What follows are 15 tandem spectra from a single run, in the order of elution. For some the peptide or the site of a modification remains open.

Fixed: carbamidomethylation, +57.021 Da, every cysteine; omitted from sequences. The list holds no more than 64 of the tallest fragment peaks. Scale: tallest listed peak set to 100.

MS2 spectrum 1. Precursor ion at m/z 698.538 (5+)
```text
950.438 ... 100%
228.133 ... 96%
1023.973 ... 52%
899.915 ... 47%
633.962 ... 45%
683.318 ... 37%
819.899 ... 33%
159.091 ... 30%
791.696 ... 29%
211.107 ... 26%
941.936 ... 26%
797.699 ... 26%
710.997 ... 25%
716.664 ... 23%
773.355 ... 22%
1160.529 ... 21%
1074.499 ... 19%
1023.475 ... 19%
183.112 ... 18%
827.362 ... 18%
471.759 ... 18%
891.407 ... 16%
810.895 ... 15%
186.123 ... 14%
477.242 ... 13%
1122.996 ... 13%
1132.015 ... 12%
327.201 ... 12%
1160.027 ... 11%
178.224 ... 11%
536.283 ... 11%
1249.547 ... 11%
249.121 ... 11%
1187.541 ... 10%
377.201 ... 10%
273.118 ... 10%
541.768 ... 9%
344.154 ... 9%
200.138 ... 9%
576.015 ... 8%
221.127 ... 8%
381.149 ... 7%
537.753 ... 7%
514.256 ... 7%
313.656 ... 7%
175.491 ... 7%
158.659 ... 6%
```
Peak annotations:
- 950.438: y16++
- 228.133: b2
- 1023.973: y17++
- 899.915: y15++
- 633.962: y16+++
- 819.899: y14++
- 159.091: Imm-W
- 211.107: b2-NH3
- 716.664: y18+++
- 1160.529: y20++ isotope
- 1074.499: y18++
- 891.407: y15-NH3++
- 810.895: y14-H2O++
- 477.242: b8-NH3++
- 1122.996: y19-NH3++
- 327.201: b3
- 1160.027: y20++
- 249.121: y4-NH3++
- 377.201: y3
- 273.118: int GNT
- 541.768: b9-NH3++
- 344.154: int AGNT
- 200.138: a2
- 514.256: y4
Proposed sequence: LNVQKSNWEAGNTFTCSVLHEGLHN(deam)HHTEK
Estimated confidence: 65%

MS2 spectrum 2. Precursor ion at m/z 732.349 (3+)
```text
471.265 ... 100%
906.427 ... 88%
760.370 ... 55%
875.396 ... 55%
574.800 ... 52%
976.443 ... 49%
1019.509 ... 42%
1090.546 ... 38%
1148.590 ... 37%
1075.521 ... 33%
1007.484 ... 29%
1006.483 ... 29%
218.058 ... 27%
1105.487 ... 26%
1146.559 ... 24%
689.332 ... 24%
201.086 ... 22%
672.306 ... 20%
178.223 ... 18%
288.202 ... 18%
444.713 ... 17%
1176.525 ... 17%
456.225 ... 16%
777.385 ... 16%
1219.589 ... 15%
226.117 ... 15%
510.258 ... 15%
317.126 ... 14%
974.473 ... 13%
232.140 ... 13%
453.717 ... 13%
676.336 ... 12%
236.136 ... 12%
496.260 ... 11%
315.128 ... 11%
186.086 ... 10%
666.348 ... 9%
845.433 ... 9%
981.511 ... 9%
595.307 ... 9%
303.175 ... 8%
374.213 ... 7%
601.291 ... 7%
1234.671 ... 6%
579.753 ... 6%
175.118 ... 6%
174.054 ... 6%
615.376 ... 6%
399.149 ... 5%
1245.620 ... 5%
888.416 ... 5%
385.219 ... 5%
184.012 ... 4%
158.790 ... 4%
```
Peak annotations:
- 471.265: y5
- 906.427: b8
- 760.370: y7
- 875.396: y8
- 976.443: y9
- 1019.509: b9
- 1090.546: b10
- 1105.487: y10
- 689.332: y6
- 201.086: int AE
- 672.306: y6-NH3
- 444.713: b8-H2O++
- 1176.525: y11
- 777.385: b7
- 1219.589: b11
- 510.258: b9++
- 232.140: y2
- 453.717: b8++
- 676.336: b6
- 236.136: y5++
- 303.175: y3
- 374.213: y4
- 601.291: b11-H2O++
- 175.118: y1
- 888.416: b8-H2O
- 385.219: b3
Proposed sequence: LRDAGYTELAETDAW(diox)PAAGR
Estimated confidence: 90%
PTMs: dioxidation on W15 | Cleavages seen: 15 of 19

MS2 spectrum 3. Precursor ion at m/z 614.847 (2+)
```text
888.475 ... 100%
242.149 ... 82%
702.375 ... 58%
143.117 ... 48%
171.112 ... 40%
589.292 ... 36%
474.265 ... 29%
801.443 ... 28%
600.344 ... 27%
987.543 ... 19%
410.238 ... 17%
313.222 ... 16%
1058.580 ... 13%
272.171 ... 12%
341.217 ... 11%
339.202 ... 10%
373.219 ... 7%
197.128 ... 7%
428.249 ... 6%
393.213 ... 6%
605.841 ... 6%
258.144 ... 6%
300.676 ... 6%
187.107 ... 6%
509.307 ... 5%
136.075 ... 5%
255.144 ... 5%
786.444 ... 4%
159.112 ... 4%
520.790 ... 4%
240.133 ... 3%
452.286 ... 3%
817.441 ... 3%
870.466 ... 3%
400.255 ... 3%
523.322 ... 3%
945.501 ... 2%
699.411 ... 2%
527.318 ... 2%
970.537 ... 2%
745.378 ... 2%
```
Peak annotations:
- 888.475: y8
- 242.149: b3
- 702.375: y6
- 143.117: a2
- 171.112: b2
- 589.292: y5
- 474.265: y4
- 801.443: y7
- 987.543: y9
- 410.238: b5-H2O
- 313.222: a4
- 1058.580: y10
- 272.171: y2
- 341.217: b4
- 373.219: y3
- 428.249: b5
- 605.841: precursor-H2O++
- 258.144: int AVS
- 187.107: int VS
- 509.307: b6-H2O
- 255.144: y2-NH3
- 159.112: int VS-CO
- 520.790: y10-H2O++
- 240.133: int AVS-H2O
- 870.466: y8-H2O
- 400.255: a5
- 527.318: b6
Proposed sequence: GIAVSVLDTTPR
Estimated confidence: 99%
PTMs: none | Cleavages seen: 9 of 11 | Peptide ends: one end was not made by the enzyme

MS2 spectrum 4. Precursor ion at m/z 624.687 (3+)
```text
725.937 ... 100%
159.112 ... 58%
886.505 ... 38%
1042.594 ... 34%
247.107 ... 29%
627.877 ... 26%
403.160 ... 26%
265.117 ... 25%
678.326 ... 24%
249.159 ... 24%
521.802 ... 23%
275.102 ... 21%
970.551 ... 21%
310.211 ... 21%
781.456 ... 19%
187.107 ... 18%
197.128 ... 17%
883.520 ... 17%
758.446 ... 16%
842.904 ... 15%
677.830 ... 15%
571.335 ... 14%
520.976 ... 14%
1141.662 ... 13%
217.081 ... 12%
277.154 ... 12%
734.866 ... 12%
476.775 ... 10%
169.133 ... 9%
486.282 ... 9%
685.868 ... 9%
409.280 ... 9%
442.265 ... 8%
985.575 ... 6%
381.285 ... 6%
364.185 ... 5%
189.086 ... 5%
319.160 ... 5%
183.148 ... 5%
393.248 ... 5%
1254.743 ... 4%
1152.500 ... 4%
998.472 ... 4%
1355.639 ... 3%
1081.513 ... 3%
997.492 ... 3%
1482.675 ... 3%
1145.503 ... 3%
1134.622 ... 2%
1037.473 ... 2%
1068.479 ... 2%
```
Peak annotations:
- 725.937: y15++
- 886.505: y9
- 1042.594: y11
- 627.877: y13++
- 403.160: b3-H2O
- 265.117: a2
- 521.802: y11++
- 275.102: b2-H2O
- 310.211: int PVL
- 781.456: y16-NH3++
- 197.128: int PV
- 758.446: y7
- 571.335: y12++
- 1141.662: y12
- 169.133: int PV-CO
- 409.280: int PVLV
- 985.575: y10
- 1254.743: y13
Proposed sequence: EYQPVLVGVGAGADVLRK as its M+1 isotope
Estimated confidence: 90%
PTMs: none | Cleavages seen: 7 of 17

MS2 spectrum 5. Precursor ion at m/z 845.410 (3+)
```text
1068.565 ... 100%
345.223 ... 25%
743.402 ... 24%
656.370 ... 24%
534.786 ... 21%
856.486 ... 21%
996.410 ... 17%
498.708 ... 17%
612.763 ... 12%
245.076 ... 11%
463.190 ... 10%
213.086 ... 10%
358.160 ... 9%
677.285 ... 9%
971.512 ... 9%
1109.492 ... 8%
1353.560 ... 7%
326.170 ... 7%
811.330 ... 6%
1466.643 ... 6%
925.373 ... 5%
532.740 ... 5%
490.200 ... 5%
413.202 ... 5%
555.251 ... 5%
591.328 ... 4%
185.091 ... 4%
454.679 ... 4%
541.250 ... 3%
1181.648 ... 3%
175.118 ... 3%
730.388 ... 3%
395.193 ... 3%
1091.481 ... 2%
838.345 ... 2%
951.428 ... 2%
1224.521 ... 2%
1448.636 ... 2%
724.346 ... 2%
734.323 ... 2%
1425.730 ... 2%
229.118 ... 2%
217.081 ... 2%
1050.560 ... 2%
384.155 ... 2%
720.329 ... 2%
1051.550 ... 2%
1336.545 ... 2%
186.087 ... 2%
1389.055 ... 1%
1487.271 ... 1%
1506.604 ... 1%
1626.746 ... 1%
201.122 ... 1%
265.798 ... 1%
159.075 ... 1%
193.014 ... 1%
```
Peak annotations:
- 1068.565: y10
- 345.223: y3
- 743.402: y7
- 656.370: y6
- 534.786: y10++
- 856.486: y8
- 996.410: b11
- 498.708: b11++
- 612.763: b13++
- 245.076: int DE
- 463.190: b10++
- 213.086: int PD
- 358.160: int IDE
- 677.285: b14++
- 971.512: y9
- 1109.492: b12
- 1353.560: b14
- 326.170: int LPD
- 811.330: b9
- 1466.643: b15
- 925.373: b10
- 490.200: b11-NH3++
- 413.202: int PDIS
- 555.251: b12++
- 591.328: y11++
- 185.091: int SP
- 454.679: b10-NH3++
- 1181.648: y11
- 175.118: y1
- 1091.481: b12-H2O
- 1224.521: b13
- 1448.636: b15-H2O
- 229.118: int ID
- 217.081: int DE-CO
- 1050.560: y10-H2O
- 1336.545: b14-NH3
- 186.087: int GQ
- 201.122: int IS
- 159.075: b2
Proposed sequence: ASN(deam)GHSAGQNAIDELPDISPVDGIR
Estimated confidence: 85%
Alternatives: ASNGHSAGQ(deam)NAIDELPDISPVDGIR (prob. 5%)
These differ only in where the modification sits.
PTMs: deamidation on N3 | Cleavages seen: 14 of 24

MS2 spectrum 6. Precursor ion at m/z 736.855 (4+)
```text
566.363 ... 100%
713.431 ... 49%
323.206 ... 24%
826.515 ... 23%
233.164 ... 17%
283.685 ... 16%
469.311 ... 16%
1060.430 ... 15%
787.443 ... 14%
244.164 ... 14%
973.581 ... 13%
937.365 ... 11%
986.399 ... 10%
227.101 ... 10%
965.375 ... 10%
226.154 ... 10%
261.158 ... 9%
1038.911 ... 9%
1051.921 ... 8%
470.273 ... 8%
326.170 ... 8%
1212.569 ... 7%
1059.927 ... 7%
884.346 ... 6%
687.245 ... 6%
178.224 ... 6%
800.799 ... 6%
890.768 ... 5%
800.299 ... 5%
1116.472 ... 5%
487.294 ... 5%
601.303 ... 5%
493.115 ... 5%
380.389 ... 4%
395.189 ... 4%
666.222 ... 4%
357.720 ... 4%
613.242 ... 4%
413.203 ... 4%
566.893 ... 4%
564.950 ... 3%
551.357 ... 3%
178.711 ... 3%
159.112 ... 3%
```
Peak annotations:
- 566.363: y5
- 713.431: y6
- 323.206: int PPK
- 826.515: y7
- 233.164: int FI-CO
- 283.685: y5++
- 469.311: y4
- 1060.430: b18++ isotope
- 244.164: y2
- 973.581: y8
- 986.399: b17++
- 227.101: int PE
- 226.154: y2-H2O
- 261.158: int FI
- 470.273: int FPPK
- 326.170: int VPE
- 1059.927: b18++
- 884.346: b15-H2O++
- 800.799: b13++ isotope
- 800.299: b13++
- 1116.472: b19++
- 487.294: y8++
- 413.203: int PEVS
Proposed sequence: DCGCKPCICTVPEVSSVFIFPPKPK, carrying a sodium ion in place of a proton (+21.982 Da) at an undetermined site
Estimated confidence: 40%

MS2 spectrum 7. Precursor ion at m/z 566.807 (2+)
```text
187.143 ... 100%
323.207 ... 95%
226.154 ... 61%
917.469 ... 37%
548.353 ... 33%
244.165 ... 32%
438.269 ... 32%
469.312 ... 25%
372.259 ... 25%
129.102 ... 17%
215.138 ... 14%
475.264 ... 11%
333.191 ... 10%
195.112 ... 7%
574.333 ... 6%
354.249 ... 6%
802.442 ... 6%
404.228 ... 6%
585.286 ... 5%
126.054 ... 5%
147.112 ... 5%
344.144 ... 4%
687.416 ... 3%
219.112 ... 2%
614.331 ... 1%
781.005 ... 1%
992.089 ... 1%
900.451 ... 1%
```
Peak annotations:
- 187.143: a2
- 917.469: y8
- 129.102: y1-H2O
- 215.138: b2
- 475.264: y4
- 333.191: y2
- 574.333: y5
- 802.442: y7
- 404.228: y3
- 147.112: y1
- 344.144: int IDD
- 687.416: y6
Proposed sequence: TIDDLVAAWK as its M+1 isotope
Estimated confidence: 99%
PTMs: none | Cleavages seen: 8 of 9

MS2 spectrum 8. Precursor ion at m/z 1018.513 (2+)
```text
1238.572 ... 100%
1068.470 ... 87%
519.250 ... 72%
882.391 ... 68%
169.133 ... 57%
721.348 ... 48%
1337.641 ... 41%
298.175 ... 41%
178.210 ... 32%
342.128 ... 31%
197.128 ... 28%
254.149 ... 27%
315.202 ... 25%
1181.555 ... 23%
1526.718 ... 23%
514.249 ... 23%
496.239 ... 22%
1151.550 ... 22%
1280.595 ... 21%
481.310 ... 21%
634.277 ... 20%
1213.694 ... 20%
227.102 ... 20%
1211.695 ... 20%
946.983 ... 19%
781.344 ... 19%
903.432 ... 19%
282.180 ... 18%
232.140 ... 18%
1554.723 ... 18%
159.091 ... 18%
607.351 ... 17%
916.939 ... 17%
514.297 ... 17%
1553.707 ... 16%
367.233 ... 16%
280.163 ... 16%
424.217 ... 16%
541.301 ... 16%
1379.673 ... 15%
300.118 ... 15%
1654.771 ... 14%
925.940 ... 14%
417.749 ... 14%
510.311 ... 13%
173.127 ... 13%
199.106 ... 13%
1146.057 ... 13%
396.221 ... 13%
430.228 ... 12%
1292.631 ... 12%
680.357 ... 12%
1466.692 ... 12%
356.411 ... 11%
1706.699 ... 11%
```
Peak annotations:
- 1238.572: y11
- 1068.470: y9
- 519.250: y5
- 882.391: y8
- 169.133: int PV-CO
- 1337.641: y12
- 298.175: int PVT
- 197.128: int PV
- 1181.555: y10
- 514.249: int PVTSE
- 634.277: y6
- 781.344: y7
- 282.180: b3
- 232.140: y2
- 1554.723: y14 isotope
- 159.091: Imm-W
- 916.939: y17-H2O++
- 1553.707: y14
- 280.163: int PVT-H2O
- 1654.771: y15
- 925.940: y17++
- 680.357: b7-H2O
- 1466.692: y13
Proposed sequence: ALPVTSEVGLWTFDGTEGR as its M+1 isotope
Estimated confidence: 99%
PTMs: none | Cleavages seen: 14 of 18

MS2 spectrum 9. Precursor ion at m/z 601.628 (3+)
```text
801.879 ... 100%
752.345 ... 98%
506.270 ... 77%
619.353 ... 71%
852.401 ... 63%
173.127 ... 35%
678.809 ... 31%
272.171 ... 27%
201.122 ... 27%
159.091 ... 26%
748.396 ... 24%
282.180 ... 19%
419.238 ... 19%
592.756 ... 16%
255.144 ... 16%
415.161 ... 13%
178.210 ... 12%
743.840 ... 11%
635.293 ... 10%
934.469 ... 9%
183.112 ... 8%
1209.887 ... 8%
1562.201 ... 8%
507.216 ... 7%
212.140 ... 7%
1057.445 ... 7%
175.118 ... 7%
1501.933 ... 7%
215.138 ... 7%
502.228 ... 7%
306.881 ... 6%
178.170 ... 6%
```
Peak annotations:
- 801.879: y13++
- 752.345: y12++
- 506.270: y4
- 619.353: y5
- 852.401: y14++
- 173.127: a2
- 678.809: y11++
- 272.171: y2
- 201.122: b2
- 159.091: Imm-W
- 748.396: y6
- 282.180: b3-H2O
- 419.238: y3
- 255.144: y2-NH3
- 635.293: y10++
- 934.469: y7
- 183.112: b2-H2O
- 175.118: y1
Proposed sequence: VTVFSPSEWELSFPR with a sodium ion in place of a proton (+21.982 Da) (unlocalised)
Estimated confidence: 90%

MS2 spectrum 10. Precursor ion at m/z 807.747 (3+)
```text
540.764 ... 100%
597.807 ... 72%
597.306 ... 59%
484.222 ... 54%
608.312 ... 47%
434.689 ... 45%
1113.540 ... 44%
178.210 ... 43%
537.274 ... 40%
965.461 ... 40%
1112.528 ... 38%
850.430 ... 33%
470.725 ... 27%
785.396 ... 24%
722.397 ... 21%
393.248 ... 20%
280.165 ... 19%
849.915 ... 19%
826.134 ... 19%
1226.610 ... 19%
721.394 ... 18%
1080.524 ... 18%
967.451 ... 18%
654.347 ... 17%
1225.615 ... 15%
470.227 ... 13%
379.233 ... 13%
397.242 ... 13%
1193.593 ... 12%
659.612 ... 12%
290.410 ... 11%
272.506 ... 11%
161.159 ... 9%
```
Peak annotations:
- 540.764: b9++
- 597.807: b10++ isotope
- 597.306: b10++
- 484.222: b8++
- 608.312: y6
- 434.689: b7++
- 1113.540: b20-H2O++
- 537.274: y5
- 965.461: y9
- 1112.528: y10
- 850.430: y8
- 722.397: y7 isotope
- 1226.610: y11 isotope
- 721.394: y7
- 1080.524: b9
- 967.451: b8
- 1225.615: y11
- 1193.593: b10
Proposed sequence: AICDRHDVLLIFDEIATGFGR as its M+3 isotope
Estimated confidence: 99%
PTMs: only the fixed ones | Cleavages seen: 10 of 20

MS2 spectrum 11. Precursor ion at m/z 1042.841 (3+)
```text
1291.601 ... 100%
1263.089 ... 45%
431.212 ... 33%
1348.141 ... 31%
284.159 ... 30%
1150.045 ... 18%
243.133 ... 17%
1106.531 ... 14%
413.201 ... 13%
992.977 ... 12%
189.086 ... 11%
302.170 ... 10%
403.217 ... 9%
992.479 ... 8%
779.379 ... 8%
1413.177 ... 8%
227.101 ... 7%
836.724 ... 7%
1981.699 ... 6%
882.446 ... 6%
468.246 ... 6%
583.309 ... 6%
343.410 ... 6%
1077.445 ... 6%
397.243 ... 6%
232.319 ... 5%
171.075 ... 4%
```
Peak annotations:
- 1291.601: y22++
- 1263.089: y21++
- 431.212: b4
- 1348.141: y23++
- 284.159: b3-H2O
- 1150.045: y19++
- 243.133: int LE
- 1106.531: y18++
- 413.201: b4-H2O
- 992.977: y16++ isotope
- 189.086: b2
- 302.170: b3
- 403.217: a4
- 992.479: y16++
- 227.101: int PE
- 468.246: y7++
- 583.309: b6-H2O
- 171.075: b2-H2O
Proposed sequence: TSLEIGPESEVSFATYFNAFPASYWRR as its M+1 isotope
Estimated confidence: 90%
PTMs: none | Cleavages seen: 9 of 26

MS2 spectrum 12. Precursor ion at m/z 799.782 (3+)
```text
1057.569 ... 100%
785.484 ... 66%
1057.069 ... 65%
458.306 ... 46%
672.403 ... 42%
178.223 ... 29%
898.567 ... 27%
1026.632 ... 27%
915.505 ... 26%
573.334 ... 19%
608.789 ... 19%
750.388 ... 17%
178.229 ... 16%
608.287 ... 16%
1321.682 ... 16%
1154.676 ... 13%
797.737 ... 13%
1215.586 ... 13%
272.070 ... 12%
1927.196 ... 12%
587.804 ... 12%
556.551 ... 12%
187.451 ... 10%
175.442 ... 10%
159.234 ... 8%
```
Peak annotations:
- 1057.569: y20++ isotope
- 785.484: y7
- 1057.069: y20++
- 458.306: y4
- 672.403: y6
- 898.567: y8
- 1026.632: y9
- 915.505: y17++
- 573.334: y5
- 1154.676: y11
Proposed sequence: LGLPADARDYGIGAQILVDLGIR as its M+1 isotope
Estimated confidence: 90%
PTMs: none | Cleavages seen: 9 of 22

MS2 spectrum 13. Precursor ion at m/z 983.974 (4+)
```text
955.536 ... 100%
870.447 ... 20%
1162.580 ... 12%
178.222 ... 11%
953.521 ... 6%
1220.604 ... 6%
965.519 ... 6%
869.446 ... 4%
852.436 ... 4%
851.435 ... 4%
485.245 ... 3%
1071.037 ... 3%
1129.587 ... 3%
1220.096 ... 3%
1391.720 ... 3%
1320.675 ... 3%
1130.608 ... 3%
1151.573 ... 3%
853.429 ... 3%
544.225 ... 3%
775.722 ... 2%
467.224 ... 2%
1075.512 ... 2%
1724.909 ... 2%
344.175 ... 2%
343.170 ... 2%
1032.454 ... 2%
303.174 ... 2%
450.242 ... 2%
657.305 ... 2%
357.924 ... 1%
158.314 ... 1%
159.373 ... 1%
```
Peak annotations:
- 1162.580: y22++
- 1220.604: y23++ isotope
- 851.435: y24+++
- 1220.096: y23++
- 1391.720: y12
- 1320.675: y11
- 544.225: b5
- 1724.909: y15
- 303.174: y2
- 450.242: y3
- 657.305: b6
Proposed sequence: LDDAELSTAFDAMLDPSDSAAAPVHAVATTEQQLFQR as its M+1 isotope
Estimated confidence: 90%
PTMs: none | Cleavages seen: 10 of 36

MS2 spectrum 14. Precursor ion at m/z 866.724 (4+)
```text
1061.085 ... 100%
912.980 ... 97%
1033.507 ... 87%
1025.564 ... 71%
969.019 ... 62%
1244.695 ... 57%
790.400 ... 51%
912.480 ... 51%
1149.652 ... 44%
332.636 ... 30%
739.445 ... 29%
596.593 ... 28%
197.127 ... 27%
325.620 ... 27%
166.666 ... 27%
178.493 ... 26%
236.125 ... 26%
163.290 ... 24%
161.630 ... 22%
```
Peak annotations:
- 1061.085: b21++
- 912.980: b18++ isotope
- 1033.507: y9
- 1025.564: b20++
- 969.019: b19++
- 790.400: y7
- 912.480: b18++
- 197.127: int PV
Proposed sequence: ISIEVADRGVAAAREVADLIAPVLGWSQTDIAR as its M+1 isotope
Estimated confidence: 60%

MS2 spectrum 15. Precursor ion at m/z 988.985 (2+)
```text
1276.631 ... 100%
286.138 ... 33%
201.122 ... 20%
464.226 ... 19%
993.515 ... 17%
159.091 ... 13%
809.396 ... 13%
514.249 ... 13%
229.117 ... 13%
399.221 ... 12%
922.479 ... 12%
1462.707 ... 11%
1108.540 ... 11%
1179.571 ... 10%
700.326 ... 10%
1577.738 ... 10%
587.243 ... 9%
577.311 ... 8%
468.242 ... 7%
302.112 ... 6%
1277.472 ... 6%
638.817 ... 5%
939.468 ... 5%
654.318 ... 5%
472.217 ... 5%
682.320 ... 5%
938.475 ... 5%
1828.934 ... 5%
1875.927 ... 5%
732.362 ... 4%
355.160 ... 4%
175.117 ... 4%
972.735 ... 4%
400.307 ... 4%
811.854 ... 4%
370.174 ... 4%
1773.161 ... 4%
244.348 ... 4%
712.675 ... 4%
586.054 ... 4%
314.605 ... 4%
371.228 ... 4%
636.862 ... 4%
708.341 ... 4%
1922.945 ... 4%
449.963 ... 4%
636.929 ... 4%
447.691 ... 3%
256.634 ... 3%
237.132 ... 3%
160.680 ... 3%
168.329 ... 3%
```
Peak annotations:
- 1276.631: y12
- 286.138: b3
- 201.122: a2
- 464.226: y4
- 993.515: y9
- 159.091: Imm-W
- 809.396: y7
- 514.249: b5
- 229.117: b2
- 399.221: b4
- 922.479: y8
- 1462.707: y13
- 1108.540: y10
- 1179.571: y11
- 700.326: b6
- 1577.738: y14
- 577.311: y5
- 468.242: int PADAL
- 302.112: int DW
- 638.817: y12++
- 472.217: int GLDW
- 682.320: b6-H2O
- 355.160: int PADA
- 175.117: y1
- 371.228: a4
Proposed sequence: DLGLDWPADALTMIGMTR as its M+1 isotope
Estimated confidence: 99%
PTMs: none | Cleavages seen: 13 of 17

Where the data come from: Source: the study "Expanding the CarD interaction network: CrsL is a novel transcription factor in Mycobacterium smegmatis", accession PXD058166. Source organism: Mycolicibacterium smegmatis. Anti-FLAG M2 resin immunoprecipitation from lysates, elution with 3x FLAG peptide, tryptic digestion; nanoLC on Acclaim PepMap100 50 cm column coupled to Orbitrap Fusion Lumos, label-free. Proteins were cut into peptides with trypsin. For these measurements the instrument was Orbitrap Fusion Lumos and fragmentation was done by HCD.